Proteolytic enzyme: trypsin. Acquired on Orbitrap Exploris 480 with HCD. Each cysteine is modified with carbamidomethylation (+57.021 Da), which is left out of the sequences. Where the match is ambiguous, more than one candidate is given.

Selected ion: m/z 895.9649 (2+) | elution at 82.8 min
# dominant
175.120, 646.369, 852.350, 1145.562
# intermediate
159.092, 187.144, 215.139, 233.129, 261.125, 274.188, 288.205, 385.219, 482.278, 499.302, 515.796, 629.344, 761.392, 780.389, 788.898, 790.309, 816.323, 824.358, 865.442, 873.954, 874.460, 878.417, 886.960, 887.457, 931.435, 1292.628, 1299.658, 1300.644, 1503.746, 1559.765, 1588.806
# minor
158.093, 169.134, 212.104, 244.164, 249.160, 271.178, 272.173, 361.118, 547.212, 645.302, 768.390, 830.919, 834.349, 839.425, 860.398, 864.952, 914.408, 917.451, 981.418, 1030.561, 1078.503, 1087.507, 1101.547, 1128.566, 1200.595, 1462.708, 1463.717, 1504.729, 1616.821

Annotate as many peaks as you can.
175.120 [y1+] | 288.205 [y2+] | 499.302 [y4+] | 646.369 [y5+] | 761.392 [y6+] | 515.796 [y8++] | 788.898 [y13++] | 839.425 [y14++] | 215.139 [b2+] | 917.451 [b8+] | 1145.562 [b10+] | 1292.628 [b11+] | 1503.746 [b13+] | 1616.821 [b14+] | 158.093 [y1-NH3+] | 271.178 [y2-NH3+] | 385.219 [y3-NH3+] | 482.278 [y4-NH3+] | 629.344 [y5-NH3+] | 1299.658 [y11-NH3+] | 1462.708 [y12-NH3+] | 1559.765 [y13-NH3+] | 780.389 [y13-NH3++] | 830.919 [y14-NH3++] | 187.144 [a2+] | 886.960 [prec-H2O++] | 887.457 [prec-NH3++] | 212.104 [PN internal] | 233.129 [PY-CO internal] | 261.125 [PY internal] | 547.212 [PYGND internal] | 1463.717 [y12-NH3+ 13C]

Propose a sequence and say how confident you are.
LTPYGNDRLDFPNIR
Match probability: 99%
Next best: none found

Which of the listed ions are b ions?
b2, b8, b10, b11, b13 and b14.